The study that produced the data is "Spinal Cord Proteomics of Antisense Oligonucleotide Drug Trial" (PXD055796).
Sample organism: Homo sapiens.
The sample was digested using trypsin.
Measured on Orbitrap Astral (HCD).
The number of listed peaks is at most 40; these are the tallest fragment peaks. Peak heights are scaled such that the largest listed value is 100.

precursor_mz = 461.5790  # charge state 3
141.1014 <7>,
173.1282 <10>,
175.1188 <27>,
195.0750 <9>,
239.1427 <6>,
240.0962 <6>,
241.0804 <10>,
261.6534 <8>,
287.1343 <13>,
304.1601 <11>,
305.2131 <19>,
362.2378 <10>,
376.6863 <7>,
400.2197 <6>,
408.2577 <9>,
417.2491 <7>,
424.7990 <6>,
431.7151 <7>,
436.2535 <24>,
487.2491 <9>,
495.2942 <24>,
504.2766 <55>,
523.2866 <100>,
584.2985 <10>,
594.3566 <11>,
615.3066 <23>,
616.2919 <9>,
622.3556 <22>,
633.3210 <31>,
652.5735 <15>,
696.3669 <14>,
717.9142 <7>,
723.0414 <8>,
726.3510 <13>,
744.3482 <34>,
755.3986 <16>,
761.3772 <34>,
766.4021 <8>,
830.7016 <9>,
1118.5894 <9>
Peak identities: [(175.1188, "y1"), (304.1601, "y2"), (417.2491, "y3"), (504.2766, "y4"), (633.3210, "y5"), (761.3772, "y6"), (436.2535, "b1"), (523.2866, "b2"), (622.3556, "b3"), (287.1343, "y2-NH3"), (400.2197, "y3-NH3"), (487.2491, "y4-NH3"), (615.3066, "y5-H2O"), (616.2919, "y5-NH3"), (744.3482, "y6-NH3"), (408.2577, "a1"), (495.2942, "a2"), (594.3566, "a3"), (305.2131, "intact tag")]
Candidate: [TMTpro]-MSVQESLER 99%
Calculated monoisotopic mass: 1381.7196 Da
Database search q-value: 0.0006
Protein's organism: Homo sapiens
Cleavage: one end was not made by the enzyme